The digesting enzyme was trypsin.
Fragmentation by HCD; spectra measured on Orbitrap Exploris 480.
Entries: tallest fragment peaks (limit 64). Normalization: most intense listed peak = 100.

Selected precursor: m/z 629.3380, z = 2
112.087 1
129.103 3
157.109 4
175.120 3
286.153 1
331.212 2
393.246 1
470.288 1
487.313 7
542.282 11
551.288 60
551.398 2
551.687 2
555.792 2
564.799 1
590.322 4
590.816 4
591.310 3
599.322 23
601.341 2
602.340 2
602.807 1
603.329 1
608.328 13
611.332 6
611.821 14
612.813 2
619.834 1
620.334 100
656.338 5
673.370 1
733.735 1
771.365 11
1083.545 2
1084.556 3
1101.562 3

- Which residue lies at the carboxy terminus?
  R, that is, arginine.

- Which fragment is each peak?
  [(112.087, "immonium R-NH3"), (157.109, "y1-H2O"), (175.120, "y1"), (286.153, "b2"), (331.212, "y3"), (470.288, "y4-NH3"), (487.313, "y4"), (542.282, "b9++"), (551.288, "y9++"), (602.340, "y5"), (620.334, "prec-H2O++"), (656.338, "b5"), (771.365, "b6"), (1083.545, "b9"), (1084.556, "y9-NH3"), (1101.562, "y9")]

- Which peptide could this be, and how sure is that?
  REQLEDRVGR (confidence 99%)

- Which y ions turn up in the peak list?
  y1, y3, y4, y5 and y9.

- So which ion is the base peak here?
  The ion observed at m/z 620.334 is prec-H2O++. It represents the whole peptide after loss of water.

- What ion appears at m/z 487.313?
  That peak, m/z 487.313, is y4: the last 4 residues (RVGR), charge 1+.

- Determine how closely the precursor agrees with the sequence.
  Since the calculated m/z is 629.3365, the error works out to +2.3 ppm.